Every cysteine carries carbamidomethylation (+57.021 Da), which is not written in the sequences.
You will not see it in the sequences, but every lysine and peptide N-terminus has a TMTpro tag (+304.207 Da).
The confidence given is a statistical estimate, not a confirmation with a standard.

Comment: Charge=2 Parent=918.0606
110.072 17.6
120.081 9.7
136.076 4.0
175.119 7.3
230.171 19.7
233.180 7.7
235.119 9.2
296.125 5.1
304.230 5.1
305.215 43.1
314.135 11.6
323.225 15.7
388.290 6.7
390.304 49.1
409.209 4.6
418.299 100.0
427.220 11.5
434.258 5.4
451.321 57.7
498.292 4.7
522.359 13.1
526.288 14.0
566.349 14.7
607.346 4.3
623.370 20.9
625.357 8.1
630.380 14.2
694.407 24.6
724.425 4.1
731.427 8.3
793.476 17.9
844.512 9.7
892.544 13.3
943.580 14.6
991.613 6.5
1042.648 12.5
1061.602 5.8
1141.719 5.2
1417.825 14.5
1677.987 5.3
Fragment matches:
451.32 y1
566.35 y2
623.37 y3
694.41 y4
793.48 y5
892.54 y6
991.61 y7
1417.83 y11
418.30 b1
630.38 b3
731.43 b4
844.51 b5
943.58 b6
1042.65 b7
1141.72 b8
390.30 a1
296.13 internal PDT-H2O
314.14 internal PDT
427.22 internal PDTI
526.29 internal PDTIV
625.36 internal PDTIVV
305.22 tag ion
Proposed peptide: IPDTIVVVAGN[Deamidated]K [confident]
Chemical formula: C71[13C]14H145N15[15N]4O24
Mass error: +0.3 ppm
Intensity explained: 76%
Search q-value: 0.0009
Source protein: Myosin-binding protein C, cardiac-type (MYBPC3, Q14896)
Species: Homo sapiens
Residues the ladder does not order: P2-D3

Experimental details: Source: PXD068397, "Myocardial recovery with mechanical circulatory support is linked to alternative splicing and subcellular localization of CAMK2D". The sample material stems from Homo sapiens. Digestion protease: trypsin. Instrument of acquisition: Q Exactive HF-X. Fragments with a clear isotope pattern were recalculated as singly charged ions.